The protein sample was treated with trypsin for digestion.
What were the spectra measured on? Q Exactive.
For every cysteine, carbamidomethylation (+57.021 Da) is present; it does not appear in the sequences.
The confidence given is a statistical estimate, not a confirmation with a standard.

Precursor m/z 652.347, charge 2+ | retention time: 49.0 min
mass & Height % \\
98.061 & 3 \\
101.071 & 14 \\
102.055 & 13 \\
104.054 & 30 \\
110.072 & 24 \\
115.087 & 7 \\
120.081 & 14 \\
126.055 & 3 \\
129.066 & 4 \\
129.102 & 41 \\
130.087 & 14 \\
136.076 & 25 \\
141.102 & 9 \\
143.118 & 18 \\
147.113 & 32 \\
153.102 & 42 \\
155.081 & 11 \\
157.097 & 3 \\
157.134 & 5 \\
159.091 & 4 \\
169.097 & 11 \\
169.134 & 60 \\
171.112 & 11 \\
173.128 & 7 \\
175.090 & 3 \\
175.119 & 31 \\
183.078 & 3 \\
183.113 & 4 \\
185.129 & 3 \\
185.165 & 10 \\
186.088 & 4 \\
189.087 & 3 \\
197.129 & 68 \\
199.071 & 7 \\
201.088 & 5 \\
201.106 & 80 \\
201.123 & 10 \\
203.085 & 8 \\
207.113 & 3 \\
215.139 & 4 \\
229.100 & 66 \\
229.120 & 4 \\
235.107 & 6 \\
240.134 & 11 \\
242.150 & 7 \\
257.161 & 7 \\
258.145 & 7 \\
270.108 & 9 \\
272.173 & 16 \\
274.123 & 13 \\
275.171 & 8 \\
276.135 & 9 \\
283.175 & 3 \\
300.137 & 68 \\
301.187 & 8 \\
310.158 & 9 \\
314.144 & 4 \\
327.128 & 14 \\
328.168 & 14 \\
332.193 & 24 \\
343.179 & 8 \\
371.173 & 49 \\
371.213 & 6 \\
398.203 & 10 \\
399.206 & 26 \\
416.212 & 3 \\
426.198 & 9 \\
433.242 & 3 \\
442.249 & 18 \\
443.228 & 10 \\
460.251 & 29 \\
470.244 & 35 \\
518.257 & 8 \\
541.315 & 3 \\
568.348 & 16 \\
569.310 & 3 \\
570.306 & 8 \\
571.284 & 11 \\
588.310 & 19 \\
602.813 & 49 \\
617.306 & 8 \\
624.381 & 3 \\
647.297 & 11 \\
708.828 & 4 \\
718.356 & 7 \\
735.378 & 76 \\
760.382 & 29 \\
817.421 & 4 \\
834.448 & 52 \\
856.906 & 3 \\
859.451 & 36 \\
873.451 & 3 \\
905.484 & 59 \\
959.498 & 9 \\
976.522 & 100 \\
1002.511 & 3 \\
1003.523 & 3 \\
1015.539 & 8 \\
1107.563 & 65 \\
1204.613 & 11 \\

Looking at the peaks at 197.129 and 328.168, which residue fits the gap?
The step is 131.039; methionine (M) has residue mass 131.040 and matches it.

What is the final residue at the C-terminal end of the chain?
Lysine, symbol K.

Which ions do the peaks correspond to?
147.113,y1
275.171,y2
332.193,y3
460.251,y4
588.310,y5
735.378,y6
834.448,y7
905.484,y8
976.522,y9
1107.563,y10
1204.613,y11
602.813,y11^2
197.129,b2
328.168,b3
399.206,b4
470.244,b5
569.310,b6
129.102,y1-H2O
130.087,y1-NH3
257.161,y2-H2O
258.145,y2-NH3
443.228,y4-NH3
571.284,y5-NH3
718.356,y6-NH3
817.421,y7-NH3
959.498,y9-NH3
310.158,b3-H2O
169.134,a2
371.213,a4
442.249,a5
541.315,a6
143.118,internal AV-CO
171.112,internal AV
175.090,internal MA-CO
186.088,internal QG
201.106,internal PM-CO
203.085,internal MA
229.100,internal PM
242.150,internal AAV
274.123,internal MAA
276.135,internal FQ
300.137,internal PMA
314.144,internal QQG
371.173,internal PMAA
101.071,Q immonium
104.054,M immonium
120.081,F immonium

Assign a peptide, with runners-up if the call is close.
* VPMAAVFQQGQK (confidence 99%)

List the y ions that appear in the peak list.
y1, y2, y3, y4, y5, y6, y7, y8, y9, y10 and y11.